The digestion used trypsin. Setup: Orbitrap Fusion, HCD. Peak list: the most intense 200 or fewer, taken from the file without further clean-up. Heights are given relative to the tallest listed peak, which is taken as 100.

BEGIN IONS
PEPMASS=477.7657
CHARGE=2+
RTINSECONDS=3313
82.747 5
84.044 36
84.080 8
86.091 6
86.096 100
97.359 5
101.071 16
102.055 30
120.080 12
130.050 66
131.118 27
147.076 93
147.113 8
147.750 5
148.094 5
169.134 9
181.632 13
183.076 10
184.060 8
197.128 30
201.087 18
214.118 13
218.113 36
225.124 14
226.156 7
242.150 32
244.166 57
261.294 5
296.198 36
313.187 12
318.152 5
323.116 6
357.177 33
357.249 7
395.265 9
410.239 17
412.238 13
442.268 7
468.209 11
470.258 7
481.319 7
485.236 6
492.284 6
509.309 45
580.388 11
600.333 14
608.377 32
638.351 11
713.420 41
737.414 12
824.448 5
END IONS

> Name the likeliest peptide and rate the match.
VPVVNVEAQ
Chance of being right: 99%

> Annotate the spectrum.
| m/z | ion |
|---|---|
| 84.044 | imm(E-H2O) |
| 101.071 | imm(Q) |
| 102.055 | imm(E) |
| 130.050 | y1-NH3+ |
| 147.076 | y1+ |
| 169.134 | a2+ |
| 197.128 | b2+ |
| 201.087 | y2-NH3+ |
| 218.113 | y2+ |
| 296.198 | b3+ |
| 313.187 | int(VVN) |
| 395.265 | b4+ |
| 410.239 | int(PVVN) |
| 492.284 | b5-NH3+ |
| 509.309 | b5+ |
| 608.377 | b6+ |
| 638.351 | int(PVVNVE) |
| 737.414 | b7+ |

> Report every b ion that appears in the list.
b2, b3, b4, b5, b6 and b7.